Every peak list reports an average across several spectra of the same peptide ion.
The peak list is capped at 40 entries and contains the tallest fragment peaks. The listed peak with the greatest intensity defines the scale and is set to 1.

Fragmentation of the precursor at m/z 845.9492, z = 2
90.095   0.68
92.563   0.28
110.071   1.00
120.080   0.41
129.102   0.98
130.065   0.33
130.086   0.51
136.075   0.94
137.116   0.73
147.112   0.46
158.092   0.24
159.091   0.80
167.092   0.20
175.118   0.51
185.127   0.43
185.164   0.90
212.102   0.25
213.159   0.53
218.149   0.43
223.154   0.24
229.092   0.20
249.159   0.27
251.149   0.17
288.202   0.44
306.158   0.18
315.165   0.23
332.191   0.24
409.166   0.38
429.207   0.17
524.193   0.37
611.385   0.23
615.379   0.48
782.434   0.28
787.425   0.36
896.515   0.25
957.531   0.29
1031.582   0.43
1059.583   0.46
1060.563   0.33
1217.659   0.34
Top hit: IVLERSPTYWNNAK (99%)
Modifications: none; Bond coverage: 7 of 13
Fragment ions: y1-H2O at 129.10 | y1-NH3 at 130.09 | immonium Y at 136.08 | y1 at 147.11 | immonium W at 159.09 | a2 at 185.16 | b2 at 213.16 | y2 at 218.15 | y3-NH3 at 315.17 | y3 at 332.19 | y4-NH3 at 429.21 | b5 at 611.39 | b8 at 896.52 | a9 at 1031.58 | b9 at 1059.58

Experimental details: The sample was taken from Escherichia coli. Acquired with HCD fragmentation.